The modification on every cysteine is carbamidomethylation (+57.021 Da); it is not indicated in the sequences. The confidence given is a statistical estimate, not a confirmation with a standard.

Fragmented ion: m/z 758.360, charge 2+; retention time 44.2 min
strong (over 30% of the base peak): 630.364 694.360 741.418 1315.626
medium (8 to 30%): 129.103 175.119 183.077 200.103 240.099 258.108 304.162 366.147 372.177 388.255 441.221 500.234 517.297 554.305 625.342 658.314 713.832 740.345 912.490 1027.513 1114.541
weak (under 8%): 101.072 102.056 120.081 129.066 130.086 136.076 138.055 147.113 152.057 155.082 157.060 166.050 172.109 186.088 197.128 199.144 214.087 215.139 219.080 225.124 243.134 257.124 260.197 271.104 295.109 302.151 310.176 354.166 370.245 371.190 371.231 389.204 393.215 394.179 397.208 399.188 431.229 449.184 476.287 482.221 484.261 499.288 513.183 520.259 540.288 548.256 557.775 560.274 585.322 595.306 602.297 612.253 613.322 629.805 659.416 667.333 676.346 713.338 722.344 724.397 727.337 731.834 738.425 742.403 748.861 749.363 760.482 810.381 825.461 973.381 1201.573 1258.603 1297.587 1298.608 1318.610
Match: AQGGSSDSSLALHER as its M+1 isotope [high]
Modified residues: none | Formula: C60H99N21O25 | Calculated monoisotopic mass: 1513.7121 Da | Intensity explained: 36% | Bond coverage: 14 of 14 | Observed mass: 1514.705 Da (M+1 peak) | Stretches of unproven order: none
Annotation:
ion	m/z
y(13)	1315.626
b(2)	200.103
y(3)	441.221
b(2)-NH3	183.077
y(5)	625.342
y(8)	912.490
y(4)	554.305
y(1)	175.119
y(13)++	658.314
y(10)	1114.541
y(9)	1027.513
y(2)	304.162
b(3)-NH3	240.099
y(14)-NH3++	713.832
y(7)	825.461
y(11)	1201.573
prec-H2O++ 13C	749.363
y(12)	1258.603
y(6)	738.425
b(3)	257.124
prec-H2O++	748.861
immonium Q	101.072
y(14)-H2O++	713.338
y(12)++	629.805
y(14)++	722.344
immonium E	102.056
a(2)	172.109
y(10)++	557.775
y(13)-NH3	1298.608

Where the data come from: The sample was taken from Homo sapiens. Sample conditions: material: cells; extract: HLA class I bound peptides (immunoprecipitation); fraction: SCX fraction 1. Frag. method: HCD.